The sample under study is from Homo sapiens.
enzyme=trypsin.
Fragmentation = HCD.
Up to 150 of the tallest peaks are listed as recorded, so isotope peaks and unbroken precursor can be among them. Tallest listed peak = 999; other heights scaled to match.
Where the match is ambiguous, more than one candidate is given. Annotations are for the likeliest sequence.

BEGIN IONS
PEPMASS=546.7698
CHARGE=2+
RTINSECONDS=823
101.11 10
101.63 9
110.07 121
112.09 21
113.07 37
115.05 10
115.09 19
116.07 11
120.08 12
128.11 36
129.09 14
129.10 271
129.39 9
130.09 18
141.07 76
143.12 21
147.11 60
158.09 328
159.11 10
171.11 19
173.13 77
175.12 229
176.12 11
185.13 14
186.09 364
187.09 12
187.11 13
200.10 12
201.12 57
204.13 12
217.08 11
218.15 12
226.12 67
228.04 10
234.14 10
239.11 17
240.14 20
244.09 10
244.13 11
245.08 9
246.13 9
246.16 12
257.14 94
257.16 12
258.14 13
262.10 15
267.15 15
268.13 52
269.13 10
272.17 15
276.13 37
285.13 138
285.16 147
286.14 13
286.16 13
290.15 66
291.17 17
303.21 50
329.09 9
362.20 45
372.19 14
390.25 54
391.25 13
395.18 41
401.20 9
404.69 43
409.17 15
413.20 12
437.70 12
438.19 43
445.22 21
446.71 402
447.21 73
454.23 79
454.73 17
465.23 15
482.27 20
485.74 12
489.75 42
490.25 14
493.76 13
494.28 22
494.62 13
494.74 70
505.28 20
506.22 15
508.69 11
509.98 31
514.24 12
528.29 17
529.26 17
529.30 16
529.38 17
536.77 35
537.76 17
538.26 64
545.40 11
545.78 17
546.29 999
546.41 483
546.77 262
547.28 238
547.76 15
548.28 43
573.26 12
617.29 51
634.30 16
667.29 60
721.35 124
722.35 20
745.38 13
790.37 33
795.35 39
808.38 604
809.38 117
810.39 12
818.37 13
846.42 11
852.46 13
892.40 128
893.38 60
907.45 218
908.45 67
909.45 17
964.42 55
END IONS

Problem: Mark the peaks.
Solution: y1 175.12, y2 303.21, y3 390.25, y4 505.28, y6 721.35, y7 808.38, y7^2 404.69, y8 907.45, y8^2 454.23, y9^2 489.75, b2 186.09, b3 285.16, b4 372.19, y5-NH3 617.29, y7-H2O 790.37, y8-H2O^2 445.22, b3-H2O 267.15, b3-NH3 268.13, a2 158.09, a3 257.16, parent-H2O^2 537.76, parent-NH3^2 538.26, internal AV-CO 143.12, internal VS-CO 159.11, internal AV 171.11, internal VS 187.11, internal SE 217.08, internal AVS-H2O 240.14, internal ED 245.08, internal AVS 258.14, imm(K) 101.11, imm(R-NH3) 112.09, y1 M+1 176.12, b2 M+1 187.09, y3 M+1 391.25, y8^2 M+1 454.73, y6 M+1 722.35, y7 M+1 809.38, y7 M+2 810.39, y8 M+1 908.45, y8 M+2 909.45

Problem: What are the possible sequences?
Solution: NAVSSEDSKR
Confidence: near certain
Not ruled out: n/a

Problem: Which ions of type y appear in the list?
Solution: y1, y2, y3, y4, y6, y7, y8 and y9.